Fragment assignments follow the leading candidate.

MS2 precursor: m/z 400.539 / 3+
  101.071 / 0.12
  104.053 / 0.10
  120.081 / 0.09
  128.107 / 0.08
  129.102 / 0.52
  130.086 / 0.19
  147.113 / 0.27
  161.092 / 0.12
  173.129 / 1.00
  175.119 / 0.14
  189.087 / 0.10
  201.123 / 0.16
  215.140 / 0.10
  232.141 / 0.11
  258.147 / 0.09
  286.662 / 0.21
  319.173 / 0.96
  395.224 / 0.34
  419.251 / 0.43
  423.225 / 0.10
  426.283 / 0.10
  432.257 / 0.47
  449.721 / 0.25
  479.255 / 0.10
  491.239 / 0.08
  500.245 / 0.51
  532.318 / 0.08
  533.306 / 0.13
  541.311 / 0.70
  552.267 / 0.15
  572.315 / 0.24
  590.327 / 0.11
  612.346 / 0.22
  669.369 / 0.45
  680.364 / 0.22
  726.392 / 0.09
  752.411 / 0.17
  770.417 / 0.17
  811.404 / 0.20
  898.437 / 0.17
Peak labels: imm(M) at 104.053; imm(F) at 120.081; y1-H2O at 129.102; y1-NH3 at 130.086; y1 at 147.113; a2 at 173.129; b2 at 201.123; y2-H2O at 258.147; y3 at 423.225; y7 2+ at 449.721; y8-H2O 2+ at 491.239; y8 2+ at 500.245; y4 at 552.267; y5 at 680.364; y6 at 811.404; y7 at 898.437
Ranked matches:
#1 TVTSMKEFEK | confident, 99%
Modified residues: none | Elemental formula: C52H86N12O18S | Source protein: Methyl coenzyme M reductase, component A2 (atwA, Q6LZK7) | Position in protein: 264-273 | Precursor neutral mass: 1198.595 Da | Residues the ladder does not order: T1-V2, F8-E9
Probable co-eluting peptide: LRGVDAGTLSGR (3+, m/z 401.23): y1 at 175.119; y2 at 232.141; y3 at 319.173; b4 at 426.283; y4 at 432.257; y5 at 533.306; b5 at 541.311; y6 at 590.327; b6 at 612.346; b7 at 669.369; b8 at 770.417

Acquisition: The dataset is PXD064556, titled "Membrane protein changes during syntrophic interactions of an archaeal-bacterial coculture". The study's record names Nitratidesulfovibrio vulgaris str. Hildenborough and Methanococcus maripaludis S2. Conditions of this sample: treatment: monoculture; material: whole cells; medium: CCMA medium, anaerobic, 37 °C; time: stationary phase. The protease used was trypsin. Acquisition details: instrument Orbitrap Exploris 480, fragmentation HCD.